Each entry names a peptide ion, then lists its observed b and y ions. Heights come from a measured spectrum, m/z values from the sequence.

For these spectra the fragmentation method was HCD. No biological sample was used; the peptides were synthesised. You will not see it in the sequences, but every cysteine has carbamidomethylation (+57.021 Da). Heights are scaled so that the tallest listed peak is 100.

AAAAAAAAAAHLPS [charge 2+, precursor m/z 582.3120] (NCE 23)
106.050|20[y(1)] 143.081|18[b(2)] 203.103|100[y(2)] 214.119|16[b(3)] 285.156|36[b(4)]
316.187|13[y(3)] 356.193|33[b(5)] 427.230|35[b(6)] 453.246|12[y(4)] 498.267|33[b(7)]
511.275|13[y(12)²⁺] 524.283|20[y(5)] 529.791|16[b(13)²⁺] 569.304|29[b(8)] 595.320|28[y(6)]
666.357|40[y(7)] 737.394|43[y(8)] 808.431|41[y(9)] 848.437|20[b(11)] 879.468|36[y(10)]
950.505|19[y(11)] 961.521|63[b(12)]

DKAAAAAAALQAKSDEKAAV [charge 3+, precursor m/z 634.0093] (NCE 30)
118.086|6[y(1)] 189.123|18[y(2)] 244.129|56[b(2)] 260.160|6[y(3)] 315.166|41[b(3)]
335.680|6[b(8)²⁺] 371.198|12[b(9)²⁺] 386.203|29[b(4)] 388.255|9[y(4)] 427.740|6[b(10)²⁺]
457.241|24[b(5)] 459.748|6[y(9)²⁺] 491.769|3[b(11)²⁺] 517.298|18[y(5)] 523.777|6[y(10)²⁺]
528.278|15[b(6)] 580.320|9[y(11)²⁺] 599.315|18[b(7)] 615.838|9[y(12)²⁺] 632.325|3[y(6)]
651.357|21[y(13)²⁺] 670.352|12[b(8)] 686.875|26[y(14)²⁺] 692.365|9[b(15)²⁺] 719.357|21[y(7)]
722.394|47[y(15)²⁺] 741.389|29[b(9)] 756.886|9[b(16)²⁺] 757.912|65[y(16)²⁺] 793.431|79[y(17)²⁺]
820.934|12[b(17)²⁺] 828.949|100[y(18)²⁺] 847.452|18[y(8)] 854.473|12[b(10)] 856.452|9[b(18)²⁺]
918.489|15[y(9)] 982.532|3[b(11)] 1046.548|12[y(10)] 1053.569|6[b(12)] 1159.632|9[y(11)]
1230.669|9[y(12)] 1301.706|3[y(13)]

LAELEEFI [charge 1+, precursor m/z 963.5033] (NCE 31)
132.102|6[y(1)] 185.128|42[b(2)] 279.170|22[y(2)] 314.171|100[b(3)] 427.255|24[b(4)]
556.298|15[b(5)] 685.340|10[b(6)] 832.409|5[b(7)]

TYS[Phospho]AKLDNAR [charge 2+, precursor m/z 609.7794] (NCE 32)
175.119|12[y(1)] 246.156|4[y(2)] 265.118|19[b(2)] 316.128|7[b(5)²⁺] 358.706|9[y(6)²⁺]
360.199|33[y(3)] 394.225|10[y(7)²⁺] 432.117|4[b(3)] 475.226|40[y(4)] 477.724|12[y(8)²⁺]
588.310|100[y(5)] 716.405|48[y(6)] 787.442|79[y(7)] 954.440|7[y(8)]

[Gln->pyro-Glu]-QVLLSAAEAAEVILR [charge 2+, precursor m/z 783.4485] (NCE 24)
175.119|30[y(1)] 288.203|35[y(2)] 324.192|41[b(3)] 401.287|32[y(3)] 437.276|63[b(4)]
500.355|15[y(4)] 524.308|19[b(5)] 595.345|34[b(6)] 621.856|20[y(12)²⁺] 629.398|22[y(5)]
666.382|31[b(7)] 700.435|49[y(6)] 771.472|63[y(7)] 795.425|29[b(8)] 866.462|20[b(9)]
900.515|78[y(8)] 937.499|16[b(10)] 971.552|99[y(9)] 1042.589|60[y(10)] 1066.542|16[b(11)]
1129.621|100[y(11)] 1165.610|23[b(12)]

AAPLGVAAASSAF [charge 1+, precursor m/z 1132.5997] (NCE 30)
410.240|7[b(5)] 509.308|55[b(6)] 553.262|5[y(6)] 580.345|65[b(7)] 624.299|15[y(7)]
651.382|88[b(8)] 722.420|100[b(9)] 780.389|12[y(9)] 809.452|48[b(10)] 896.484|17[b(11)]
967.521|33[b(12)] 990.525|80[y(11)]

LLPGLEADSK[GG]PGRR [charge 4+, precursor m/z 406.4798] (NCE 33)
130.085|9[y(3)³⁺] 175.119|21[y(1)] 227.175|13[b(2)] 243.151|11[y(4)²⁺] 331.220|3[y(2)]
364.220|6[y(5)²⁺] 407.736|72[y(6)²⁺] 465.249|20[y(7)²⁺] 466.248|16[y(12)³⁺] 485.294|9[y(4)]
500.768|39[y(8)²⁺] 565.289|25[y(9)²⁺] 621.831|20[y(10)²⁺] 650.342|100[y(11)²⁺]

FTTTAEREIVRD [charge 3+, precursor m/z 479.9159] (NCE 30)
134.045|6[y(1)] 249.123|7[b(2)] 394.225|3[y(6)²⁺] 458.746|3[y(7)²⁺] 494.265|7[y(8)²⁺]
544.788|19[y(9)²⁺] 595.312|100[y(10)²⁺] 631.341|2[y(5)] 645.836|55[y(11)²⁺]